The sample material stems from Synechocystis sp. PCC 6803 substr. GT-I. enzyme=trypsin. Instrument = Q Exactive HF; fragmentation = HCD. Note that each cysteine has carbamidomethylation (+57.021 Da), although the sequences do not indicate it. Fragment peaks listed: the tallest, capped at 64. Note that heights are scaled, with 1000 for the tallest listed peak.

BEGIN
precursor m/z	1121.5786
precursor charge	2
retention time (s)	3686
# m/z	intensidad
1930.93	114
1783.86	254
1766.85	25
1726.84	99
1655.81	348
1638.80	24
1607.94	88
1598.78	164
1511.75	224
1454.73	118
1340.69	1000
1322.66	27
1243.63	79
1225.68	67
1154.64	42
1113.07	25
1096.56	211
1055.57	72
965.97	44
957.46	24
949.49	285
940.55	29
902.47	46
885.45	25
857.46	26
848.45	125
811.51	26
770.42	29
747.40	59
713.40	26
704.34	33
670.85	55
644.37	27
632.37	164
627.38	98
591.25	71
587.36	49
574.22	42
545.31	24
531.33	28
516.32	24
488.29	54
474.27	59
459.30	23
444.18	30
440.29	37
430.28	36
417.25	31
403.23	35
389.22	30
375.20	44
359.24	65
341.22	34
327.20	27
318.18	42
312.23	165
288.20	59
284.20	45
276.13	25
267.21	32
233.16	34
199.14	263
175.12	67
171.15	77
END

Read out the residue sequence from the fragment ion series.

The uncharged mass of the precursor at m/z 1121.5786 (2+) is 2241.143 Da.

y ions in order from the C-terminus, measured from water plus a proton (19.018):
y1 175.12: +156.10 = R
y2 288.20: +113.08 = L/I
y3 359.24: +71.04 = A
y4 430.28: +71.04 = A
y5 531.33: +101.05 = T
y6 632.37: +101.04 = T
y7 747.40: +115.03 = D
y8 848.45: +101.05 = T
y9 949.49: +101.04 = T
y10 1096.56: +147.07 = F
y11 1243.63: +147.07 = F
y12 1340.69: +97.06 = P
y13 1454.73: +114.04 = N
y14 1511.75: +57.02 = G
y15 1598.78: +87.03 = S
y16 1655.81: +57.03 = G
y17 1726.84: +71.03 = A
y18 1783.86: +57.02 = G
y19 1930.93: +147.07 = F
Last y ion to MH+: 311.22 = an open gap

b series | from N-terminus | start H+ (1.007):
b2 199.14: +198.13 = a gap consistent with V + V
b3 312.23: +113.09 = L/I
b4 459.30: +147.07 = F
b5 516.32: +57.02 = G
b6 587.36: +71.04 = A
b7 644.37: +57.01 = G
b? 902.47: +258.10 = a gap consistent with E + E

These singly charged ions give only part of the sequence: <198.13>LFGAGSGNPFFTTDTTAALR. L is written for L/I.

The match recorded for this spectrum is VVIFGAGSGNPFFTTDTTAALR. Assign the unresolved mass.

- VV: calculated 198.137, observed 198.13
The whole peptide comes to 2241.143 Da, against 2241.143 measured.

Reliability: 0.99
Annotated peaks: 175.12 y1 | 288.20 y2 | 359.24 y3 | 430.28 y4 | 531.33 y5 | 632.37 y6 | 747.40 y7 | 848.45 y8 | 949.49 y9 | 1096.56 y10 | 1243.63 y11 | 1340.69 y12 | 670.85 y12^2+ | 1454.73 y13 | 1511.75 y14 | 1598.78 y15 | 1655.81 y16 | 1726.84 y17 | 1783.86 y18 | 1930.93 y19 | 965.97 y19^2+ | 199.14 b2 | 312.23 b3 | 459.30 b4 | 516.32 b5 | 587.36 b6 | 644.37 b7 | 902.47 b10 | 957.46 y19-NH3^2+ | 713.40 b8-H2O | 770.42 b9-H2O | 885.45 b10-NH3 | 171.15 a2 | 1113.07 parent-NH3^2+ | 276.13 internal FGA | 318.18 internal IFG | 389.22 internal IFGA | 417.25 internal VIFG